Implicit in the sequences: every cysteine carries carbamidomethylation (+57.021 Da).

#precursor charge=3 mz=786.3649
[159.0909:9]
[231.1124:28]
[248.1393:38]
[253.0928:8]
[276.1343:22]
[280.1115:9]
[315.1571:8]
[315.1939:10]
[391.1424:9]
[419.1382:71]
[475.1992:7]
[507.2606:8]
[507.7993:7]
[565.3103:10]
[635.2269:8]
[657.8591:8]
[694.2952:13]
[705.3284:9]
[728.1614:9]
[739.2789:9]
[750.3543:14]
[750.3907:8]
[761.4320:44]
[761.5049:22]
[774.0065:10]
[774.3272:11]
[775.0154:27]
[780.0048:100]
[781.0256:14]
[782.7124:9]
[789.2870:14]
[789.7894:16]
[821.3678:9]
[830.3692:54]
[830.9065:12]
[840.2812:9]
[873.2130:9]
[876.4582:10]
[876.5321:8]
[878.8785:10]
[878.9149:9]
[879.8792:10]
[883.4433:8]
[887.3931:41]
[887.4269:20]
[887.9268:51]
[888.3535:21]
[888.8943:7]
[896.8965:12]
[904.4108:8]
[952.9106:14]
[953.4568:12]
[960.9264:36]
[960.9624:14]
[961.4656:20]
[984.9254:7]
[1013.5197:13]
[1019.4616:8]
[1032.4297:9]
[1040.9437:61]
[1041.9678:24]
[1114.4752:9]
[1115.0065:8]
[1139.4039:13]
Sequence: AKRPKPHCFNCGSEEHQM[Oxidation]K
Confidence in the match: speculative, 35%
Lower-ranked matches: none of these (fair, 65%)
Neutral mass: 2356.073 Da
Fragment ions:
[159.0909:9] "unassigned"
[231.1124:28] "unassigned"
[248.1393:38] "unassigned"
[253.0928:8] "unassigned"
[276.1343:22] "unassigned"
[280.1115:9] "unassigned"
[315.1571:8] "unassigned"
[315.1939:10] "unassigned"
[391.1424:9] "unassigned"
[419.1382:71] "unassigned"
[475.1992:7] "unassigned"
[507.2606:8] "unassigned"
[507.7993:7] "unassigned"
[565.3103:10] "unassigned"
[635.2269:8] "unassigned"
[657.8591:8] "unassigned"
[694.2952:13] "unassigned"
[705.3284:9] "unassigned"
[728.1614:9] "unassigned"
[739.2789:9] "unassigned"
[750.3543:14] "unassigned"
[750.3907:8] "unassigned"
[761.4320:44] "unassigned"
[761.5049:22] "unassigned"
[774.0065:10] "unassigned"
[774.3272:11] "unassigned"
[775.0154:27] "unassigned"
[780.0048:100] "unassigned"
[781.0256:14] "unassigned"
[782.7124:9] "unassigned"
[789.2870:14] "unassigned"
[789.7894:16] "unassigned"
[821.3678:9] "unassigned"
[830.3692:54] "unassigned"
[830.9065:12] "unassigned"
[840.2812:9] "unassigned"
[873.2130:9] "unassigned"
[876.4582:10] "unassigned"
[876.5321:8] "unassigned"
[878.8785:10] "unassigned"
[878.9149:9] "unassigned"
[879.8792:10] "unassigned"
[883.4433:8] "unassigned"
[887.3931:41] "unassigned"
[887.4269:20] "unassigned"
[887.9268:51] "unassigned"
[888.3535:21] "unassigned"
[888.8943:7] "unassigned"
[896.8965:12] "unassigned"
[904.4108:8] "unassigned"
[952.9106:14] "y15++"
[953.4568:12] "unassigned"
[960.9264:36] "unassigned"
[960.9624:14] "unassigned"
[961.4656:20] "unassigned"
[984.9254:7] "unassigned"
[1013.5197:13] "unassigned"
[1019.4616:8] "unassigned"
[1032.4297:9] "unassigned"
[1040.9437:61] "unassigned"
[1041.9678:24] "unassigned"
[1114.4752:9] "unassigned"
[1115.0065:8] "unassigned"
[1139.4039:13] "unassigned"

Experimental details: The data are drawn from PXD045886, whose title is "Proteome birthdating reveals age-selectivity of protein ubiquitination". The analysed material came from Homo sapiens. The study develops proteome birthdating, which barcodes proteins by their time of synthesis with NeuCode isotopic lysine labels, to measure turnover and the age distribution of ubiquitinated proteins in human cells. These two runs are vehicle (DMSO) treated replicates. Recorded for this sample: treatment: vehicle (DMSO). Proteins were proteolysed with trypsin. The instrument in this experiment was Orbitrap Fusion Lumos; ions were fragmented by HCD.